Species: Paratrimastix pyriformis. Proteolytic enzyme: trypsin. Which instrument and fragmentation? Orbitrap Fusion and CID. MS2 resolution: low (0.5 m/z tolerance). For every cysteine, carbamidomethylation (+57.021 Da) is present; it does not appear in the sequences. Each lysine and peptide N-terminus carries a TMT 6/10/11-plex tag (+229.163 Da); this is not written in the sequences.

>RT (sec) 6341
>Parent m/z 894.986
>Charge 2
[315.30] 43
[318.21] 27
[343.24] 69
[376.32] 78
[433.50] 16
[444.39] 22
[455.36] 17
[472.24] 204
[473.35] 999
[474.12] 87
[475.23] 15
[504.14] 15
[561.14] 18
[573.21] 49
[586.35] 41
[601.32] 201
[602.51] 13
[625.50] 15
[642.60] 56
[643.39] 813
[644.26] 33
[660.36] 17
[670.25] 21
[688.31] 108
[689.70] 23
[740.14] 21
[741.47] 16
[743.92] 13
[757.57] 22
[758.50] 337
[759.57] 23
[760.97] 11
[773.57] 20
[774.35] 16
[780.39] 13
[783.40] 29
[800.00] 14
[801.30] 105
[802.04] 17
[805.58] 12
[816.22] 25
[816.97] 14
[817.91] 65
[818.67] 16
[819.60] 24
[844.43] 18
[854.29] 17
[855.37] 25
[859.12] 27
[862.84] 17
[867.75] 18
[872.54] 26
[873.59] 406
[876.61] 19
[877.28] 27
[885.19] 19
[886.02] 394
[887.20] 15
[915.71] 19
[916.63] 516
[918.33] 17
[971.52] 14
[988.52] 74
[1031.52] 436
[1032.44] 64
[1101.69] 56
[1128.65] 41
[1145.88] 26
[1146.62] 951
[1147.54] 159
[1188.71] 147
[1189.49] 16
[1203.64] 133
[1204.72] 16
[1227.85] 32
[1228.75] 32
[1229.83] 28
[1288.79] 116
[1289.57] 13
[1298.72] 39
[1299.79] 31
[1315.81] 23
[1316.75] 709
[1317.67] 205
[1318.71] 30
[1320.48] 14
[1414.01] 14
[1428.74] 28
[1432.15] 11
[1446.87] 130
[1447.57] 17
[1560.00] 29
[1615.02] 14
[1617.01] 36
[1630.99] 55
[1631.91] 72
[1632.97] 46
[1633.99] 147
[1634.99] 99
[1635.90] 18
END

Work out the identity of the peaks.
376.32: y1
473.35: y2
586.35: y3
643.39: y4
758.50: y5
873.59: y6
988.52: y7
1101.69: y8
1188.71: y9
1446.87: y11
343.24: b1
472.24: b2
601.32: b3
688.31: b4
801.30: b5
916.63: b6
1031.52: b7
1146.62: b8
1203.64: b9
1316.75: b10
855.37: y6-H2O
1428.74: y11-H2O
670.25: b4-H2O
783.40: b5-H2O
1128.65: b8-H2O
1298.72: b10-H2O
315.30: a1
444.39: a2
773.57: a5
1288.79: a10
886.02: precursor-H2O 2+
602.51: b3 M+1
644.26: y4 M+1
759.57: y5 M+1
1032.44: b7 M+1
1147.54: b8 M+1
1204.72: b9 M+1

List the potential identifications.
IEESLDDDGLPK
Chance of being right: 99%

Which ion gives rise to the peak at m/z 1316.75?
The peak at m/z 1316.75 comes from b10, that is, the first 10 residues (IEESLDDDGL), charge 1+.